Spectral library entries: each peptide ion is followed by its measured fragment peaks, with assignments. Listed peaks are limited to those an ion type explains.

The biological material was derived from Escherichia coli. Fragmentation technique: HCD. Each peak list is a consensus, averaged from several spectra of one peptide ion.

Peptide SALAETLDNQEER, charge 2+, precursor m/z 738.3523
- picco 101.0709 int. 47 "immonium Q"
- picco 102.0550 int. 11 "immonium E"
- picco 112.0871 int. 12 "immonium R-17"
- picco 131.0817 int. 42 "a2"
- picco 158.0926 int. 13 "y1-17"
- picco 159.0766 int. 78 "b2"
- picco 173.0923 int. 12 "internal AE-28"
- picco 175.1191 int. 78 "y1"
- picco 187.1443 int. 17 "internal TL-28"
- picco 197.1288 int. 9 "internal TL-18"
- picco 201.0872 int. 25 "internal AE"
- picco 201.1235 int. 17 "internal LD-28"
- picco 215.1393 int. 13 "internal TL"
- picco 229.1183 int. 19 "internal LD"
- picco 243.1097 int. 11 "internal NQ"
- picco 244.1661 int. 7 "a3"
- picco 254.1503 int. 13 "b3-18"
- picco 272.1604 int. 100 "b3"
- picco 284.1248 int. 11 "internal AET-18"
- picco 287.1356 int. 8 "y2-17"
- picco 302.1347 int. 10 "internal AET"
- picco 304.1617 int. 41 "y2"
- picco 314.1718 int. 9 "internal LAE"
- picco 330.1665 int. 16 "internal TLD"
- picco 343.1977 int. 20 "b4"
- picco 372.1522 int. 10 "internal NQE"
- picco 433.2051 int. 13 "y3"
- picco 658.2794 int. 14 "y5-17"
- picco 675.3052 int. 91 "y5"
- picco 773.3114 int. 9 "y6-17"
- picco 790.3321 int. 73 "y6"
- picco 903.4167 int. 57 "y7"
- picco 1004.4644 int. 97 "y8"
- picco 1115.4978 int. 23 "y9-18"
- picco 1133.5074 int. 76 "y9"
- picco 1186.5400 int. 10 "y10-18"
- picco 1204.5446 int. 86 "y10"
- picco 1317.6373 int. 10 "y11"
Estimated confidence: 0.99

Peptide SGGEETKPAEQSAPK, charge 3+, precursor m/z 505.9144
- picco 129.1026 int. 100 "y1-18"
- picco 130.0860 int. 8 "y1-17"
- picco 145.0612 int. 30 "b2"
- picco 147.1129 int. 16 "y1"
- picco 184.0717 int. 6 "b3-18"
- picco 202.0827 int. 18 "b3"
- picco 226.1548 int. 15 "y2-18"
- picco 244.0938 int. 6 "internal GGE"
- picco 244.1654 int. 55 "y2"
- picco 402.2374 int. 11 "y4"
- picco 414.2163 int. 10 "y8^2+"
- picco 426.2013 int. 9 "internal PAEQ"
- picco 478.2621 int. 8 "y9^2+"
- picco 530.2891 int. 6 "y5"
- picco 686.3441 int. 7 "y13^2+"
- picco 712.3599 int. 7 "y7-18"
- picco 714.8493 int. 18 "y14^2+"
- picco 730.3597 int. 7 "y7"
- picco 827.4226 int. 83 "y8"
- picco 955.5319 int. 6 "y9"
Estimated confidence: 0.99